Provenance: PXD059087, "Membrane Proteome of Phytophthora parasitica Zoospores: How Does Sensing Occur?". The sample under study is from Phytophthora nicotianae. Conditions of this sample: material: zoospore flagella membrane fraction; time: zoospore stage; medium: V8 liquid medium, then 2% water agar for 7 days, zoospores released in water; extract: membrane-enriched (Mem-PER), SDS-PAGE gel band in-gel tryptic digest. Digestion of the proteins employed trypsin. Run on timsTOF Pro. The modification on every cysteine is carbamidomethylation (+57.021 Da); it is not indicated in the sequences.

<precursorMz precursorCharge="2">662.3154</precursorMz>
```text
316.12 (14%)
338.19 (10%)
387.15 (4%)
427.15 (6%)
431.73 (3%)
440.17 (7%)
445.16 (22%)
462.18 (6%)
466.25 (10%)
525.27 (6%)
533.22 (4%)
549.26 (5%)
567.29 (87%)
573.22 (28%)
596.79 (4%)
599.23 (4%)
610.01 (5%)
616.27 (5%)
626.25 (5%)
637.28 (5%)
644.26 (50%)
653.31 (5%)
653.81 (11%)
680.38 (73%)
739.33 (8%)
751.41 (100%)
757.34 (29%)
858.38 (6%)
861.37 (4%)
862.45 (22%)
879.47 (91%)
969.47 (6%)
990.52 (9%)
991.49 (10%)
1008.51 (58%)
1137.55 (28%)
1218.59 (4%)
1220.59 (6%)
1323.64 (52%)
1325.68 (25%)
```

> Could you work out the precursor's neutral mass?
1322.616 Da, which is the difference m/z − 1.00728 multiplied by 2.

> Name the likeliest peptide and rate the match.
DAEEQAITQYR
P(correct): 99%

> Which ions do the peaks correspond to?
b3 316.12
internal-EEQ 387.15
b4-H2O 427.15
b4 445.16
y3 466.25
y4 567.29
b5 573.22
b6-H2O 626.25
b6 644.26
parent-H2O^2+ 653.31
parent-NH3^2+ 653.81
y5 680.38
b7-H2O 739.33
y6 751.41
b7 757.34
b8 858.38
y7-NH3 862.45
y7 879.47
y8-H2O 990.52
y8-NH3 991.49
y8 1008.51
y9 1137.55

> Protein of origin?
Interferon-induced guanylate-binding protein 1 (AM587_10006263, A0A0W8D1T1), residues 359 to 369; the same sequence is also encoded elsewhere (other genes: 3).

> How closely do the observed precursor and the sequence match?
The computed m/z is 662.3124; the error is therefore +4.5 ppm.

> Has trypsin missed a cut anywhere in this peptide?
No.

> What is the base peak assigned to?
You are looking at y6 at m/z 751.41, which corresponds to the last 6 residues (AITQYR), charge 1+.